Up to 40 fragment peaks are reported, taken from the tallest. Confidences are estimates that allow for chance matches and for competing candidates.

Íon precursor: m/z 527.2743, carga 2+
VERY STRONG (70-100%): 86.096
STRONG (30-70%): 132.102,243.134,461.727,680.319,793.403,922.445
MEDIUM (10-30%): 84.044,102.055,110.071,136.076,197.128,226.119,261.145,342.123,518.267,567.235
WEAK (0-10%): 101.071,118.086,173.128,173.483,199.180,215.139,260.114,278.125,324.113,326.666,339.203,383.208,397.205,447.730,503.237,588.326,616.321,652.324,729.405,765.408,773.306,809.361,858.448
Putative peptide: GM[+15.9949]HPQLLEL
ID confidence: 0.99
Mods: oxidation on M2 | Matched intensity: 84% | Bonds covered: 5 of 8 | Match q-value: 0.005 | Protein: Hepatocyte growth factor-regulated tyrosine kinase substrate (HGS, O14964) | Position in protein: 448-456 | Stretches of unproven order: G1-H3, P4-Q5
Marked peaks: 132.10 y(1), 261.15 y(2), 342.12 b(3), 567.24 b(5), 680.32 b(6), 793.40 b(7), 397.21 b(7)^2, 922.45 b(8), 461.73 b(8)^2, 243.13 y(2)-H2O, 278.13 b(3)-CH4SO, 324.11 b(3)-H2O, 503.24 b(5)-CH4SO, 616.32 b(6)-CH4SO, 729.41 b(7)-CH4SO, 858.45 b(8)-CH4SO, 652.32 a(6), 765.41 a(7), 518.27 precursor-H2O^2, 226.12 internal-PQ, 339.20 internal-PQL, 84.04 immonium E-H2O, 86.10 immonium L/I, 101.07 immonium Q, 102.06 immonium E, 110.07 immonium H

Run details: The sample was sourced from Homo sapiens. The sample: run type: fraction series; strain: SK-N-MC expressing HLA-A*02:01; material: cells; health: Ewing sarcoma; treatment: interferon gamma; dose: 100 IU/mL; time: 24 h; extract: HLA class I peptides (bb7.2 immunoprecipitation); fraction: 7. Digestion: none; peptides measured without protease treatment. Spectra were acquired by HCD fragmentation; the instrument was Orbitrap Fusion.